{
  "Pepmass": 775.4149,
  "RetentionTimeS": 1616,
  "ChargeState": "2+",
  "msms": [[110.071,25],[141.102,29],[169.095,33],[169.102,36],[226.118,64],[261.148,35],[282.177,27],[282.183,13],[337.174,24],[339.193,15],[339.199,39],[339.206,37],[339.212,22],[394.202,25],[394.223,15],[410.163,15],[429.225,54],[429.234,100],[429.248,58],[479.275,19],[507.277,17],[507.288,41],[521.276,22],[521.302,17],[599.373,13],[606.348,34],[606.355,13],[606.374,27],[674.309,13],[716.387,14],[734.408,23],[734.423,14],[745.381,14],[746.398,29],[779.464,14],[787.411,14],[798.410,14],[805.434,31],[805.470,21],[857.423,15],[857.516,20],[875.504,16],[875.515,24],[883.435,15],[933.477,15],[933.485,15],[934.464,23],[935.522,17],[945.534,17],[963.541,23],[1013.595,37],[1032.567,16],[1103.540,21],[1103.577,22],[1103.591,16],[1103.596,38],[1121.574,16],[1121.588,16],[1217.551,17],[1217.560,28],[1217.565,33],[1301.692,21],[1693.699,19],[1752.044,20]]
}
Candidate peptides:
* PAPQIVQAASSAPALE - 99%
Mods: none
Formula: C68H112N18O23
Theoretical neutral mass: 1548.8148 Da
Explained intensity: 28%
Backbone bonds with an ion: 9 of 15
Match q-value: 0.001
Protein match: NEDD4 family-interacting protein 2 (NDFIP2, Q9NV92)
Location: 128-143
Taxon: Homo sapiens
Observed mass: 1548.815 Da
Residues the ladder does not order: P1-A2, P3-Q4, A9-S10, S11-A12, P13-A14, L15-E16
Fragment matches:
141.102  a2
169.095  b2
261.148  y2
282.183  int PAL
394.202  b4
429.234  y4
507.288  b5
606.355  b6
734.423  b7
745.381  y8
798.410  y9-H2O
805.470  b8
945.534  b10-H2O
963.541  b10
1032.567  b11-H2O
1103.591  b12-H2O
1121.588  b12

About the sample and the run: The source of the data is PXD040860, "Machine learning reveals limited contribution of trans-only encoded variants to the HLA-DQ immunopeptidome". The sample derives from Homo sapiens. Conditions of this sample: run type: fraction series; strain: IHW09043; material: HLA-homozygous B lymphoblastoid cells; medium: RPMI with 15% fetal bovine serum and sodium pyruvate; extract: HLA-DQ-bound peptides (SPVL3 antibody affinity eluate); fraction: RP-HPLC fraction 21. Was there a digestion step? No, the peptides were measured without protease treatment. Acquisition instrument: TripleTOF 5600.